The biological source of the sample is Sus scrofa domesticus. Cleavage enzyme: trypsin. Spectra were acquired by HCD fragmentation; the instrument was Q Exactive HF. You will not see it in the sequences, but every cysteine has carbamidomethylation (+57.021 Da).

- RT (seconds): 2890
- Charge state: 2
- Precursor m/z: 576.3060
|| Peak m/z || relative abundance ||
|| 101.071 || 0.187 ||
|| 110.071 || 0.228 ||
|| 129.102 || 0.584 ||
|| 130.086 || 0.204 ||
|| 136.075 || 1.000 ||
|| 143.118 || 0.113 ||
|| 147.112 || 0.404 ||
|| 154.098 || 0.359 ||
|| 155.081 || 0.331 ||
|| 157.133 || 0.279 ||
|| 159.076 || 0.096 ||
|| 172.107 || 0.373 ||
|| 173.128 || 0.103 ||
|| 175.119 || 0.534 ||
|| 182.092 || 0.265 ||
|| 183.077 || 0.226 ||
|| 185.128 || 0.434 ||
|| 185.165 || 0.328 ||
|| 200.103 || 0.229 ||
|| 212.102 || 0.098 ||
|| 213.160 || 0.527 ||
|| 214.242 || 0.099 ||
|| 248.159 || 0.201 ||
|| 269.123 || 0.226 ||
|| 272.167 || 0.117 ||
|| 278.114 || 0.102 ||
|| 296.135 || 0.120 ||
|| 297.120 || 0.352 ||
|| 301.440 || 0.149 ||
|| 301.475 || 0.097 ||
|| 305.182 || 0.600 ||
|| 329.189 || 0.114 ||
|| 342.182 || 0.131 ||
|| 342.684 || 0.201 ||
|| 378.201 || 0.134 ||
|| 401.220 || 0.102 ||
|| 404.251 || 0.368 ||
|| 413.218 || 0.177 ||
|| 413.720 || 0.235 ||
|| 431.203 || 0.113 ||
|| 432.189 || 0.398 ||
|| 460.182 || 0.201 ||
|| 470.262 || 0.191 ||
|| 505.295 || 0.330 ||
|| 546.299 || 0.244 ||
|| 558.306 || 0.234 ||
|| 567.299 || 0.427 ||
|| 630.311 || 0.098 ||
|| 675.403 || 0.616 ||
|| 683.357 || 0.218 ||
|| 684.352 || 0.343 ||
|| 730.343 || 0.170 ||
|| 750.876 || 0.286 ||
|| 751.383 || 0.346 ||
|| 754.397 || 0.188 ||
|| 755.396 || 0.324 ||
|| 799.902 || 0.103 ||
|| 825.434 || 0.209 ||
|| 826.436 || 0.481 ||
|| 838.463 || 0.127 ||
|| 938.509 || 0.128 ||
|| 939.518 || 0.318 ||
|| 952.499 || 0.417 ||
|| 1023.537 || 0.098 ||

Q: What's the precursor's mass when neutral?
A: Taking the proton mass 1.00728 off the m/z and then multiplying by 2 gives 1150.597 Da.

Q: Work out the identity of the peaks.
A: y1 +K 147.112; y2 +T 248.159; y3 +G 305.182; y4 +V 404.251; y5 +T 505.295; y7 +VA 675.403; y8 +Y 838.463; y10 +GG 952.499; y11 +A 1023.537; b2 +QA 200.103; y1-H2O 129.102; y1-NH3 130.086; b2-H2O 182.092; b2-NH3 183.077; b4-H2O 296.135; b4-NH3 297.120; b5-NH3 460.182; b8-H2O 730.343; a1 101.071; a2 172.107; p-H2O^2 567.299; internal-GT 159.076; internal-GGY 278.114; imm(Y) 136.075

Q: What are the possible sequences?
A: QAGGYVATVGTK
Chance of being right: 0.99
Apparently also in the isolation window: VLIAAHGNSLR (2+, m/z 575.84): y1 175.119; b2 213.160; y5 546.299; y6 683.357; y7 754.397; y8 825.434; y9 938.509